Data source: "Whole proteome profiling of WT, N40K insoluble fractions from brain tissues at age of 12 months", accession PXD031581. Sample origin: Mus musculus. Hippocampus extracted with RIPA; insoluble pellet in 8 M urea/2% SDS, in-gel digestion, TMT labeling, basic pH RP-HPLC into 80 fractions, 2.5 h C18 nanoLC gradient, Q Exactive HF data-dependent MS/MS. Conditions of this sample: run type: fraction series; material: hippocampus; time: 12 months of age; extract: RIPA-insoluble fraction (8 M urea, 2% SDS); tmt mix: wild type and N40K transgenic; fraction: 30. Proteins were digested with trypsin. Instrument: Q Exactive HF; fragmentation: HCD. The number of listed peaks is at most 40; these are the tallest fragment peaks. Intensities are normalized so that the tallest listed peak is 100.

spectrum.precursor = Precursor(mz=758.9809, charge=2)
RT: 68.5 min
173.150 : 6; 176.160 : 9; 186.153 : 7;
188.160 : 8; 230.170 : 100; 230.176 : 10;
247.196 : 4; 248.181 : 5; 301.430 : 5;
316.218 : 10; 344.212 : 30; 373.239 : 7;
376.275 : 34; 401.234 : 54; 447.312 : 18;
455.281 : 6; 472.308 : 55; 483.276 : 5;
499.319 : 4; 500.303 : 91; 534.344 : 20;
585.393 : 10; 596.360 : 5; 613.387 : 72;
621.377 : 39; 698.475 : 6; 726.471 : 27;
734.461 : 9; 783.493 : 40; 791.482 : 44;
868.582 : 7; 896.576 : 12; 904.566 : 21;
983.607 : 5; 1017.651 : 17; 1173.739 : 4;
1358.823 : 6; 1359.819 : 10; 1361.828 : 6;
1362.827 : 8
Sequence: [TMT6plex]-NGVLLGISSAK[TMT6plex]
Probability: 0.99
PTMs: a TMT 6/10/11-plex tag on the N-terminus and a TMT 6/10/11-plex tag on K11 | Molecular formula: C62[13C]8H123N15[15N]2O19 | Monoisotopic mass: 1515.9390 Da | Precursor mass error: +5.4 ppm | Explained intensity: 89% | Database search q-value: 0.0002 | From protein: Laminin subunit alpha-1 (Lama1, P19137) | Organism: Mus musculus | Precursor neutral mass: 1515.947 Da | Order not fixed by the main ion series: none
Identified fragments:
173.150 : 6 unknown; 176.160 : 9 unknown; 186.153 : 7 unknown;
188.160 : 8 unknown; 230.170 : 100 whole tag; 230.176 : 10 unknown;
247.196 : 4 unknown; 248.181 : 5 unknown; 301.430 : 5 unknown;
316.218 : 10 a1; 344.212 : 30 b1; 373.239 : 7 a2;
376.275 : 34 y1; 401.234 : 54 b2; 447.312 : 18 y2;
455.281 : 6 unknown; 472.308 : 55 a3; 483.276 : 5 b3-NH3;
499.319 : 4 unknown; 500.303 : 91 b3; 534.344 : 20 y3;
585.393 : 10 a4; 596.360 : 5 b4-NH3; 613.387 : 72 b4;
621.377 : 39 y4; 698.475 : 6 a5; 726.471 : 27 b5;
734.461 : 9 y5; 783.493 : 40 b6; 791.482 : 44 y6;
868.582 : 7 a7; 896.576 : 12 b7; 904.566 : 21 y7;
983.607 : 5 b8; 1017.651 : 17 y8; 1173.739 : 4 y10;
1358.823 : 6 unknown; 1359.819 : 10 unknown; 1361.828 : 6 unknown;
1362.827 : 8 unknown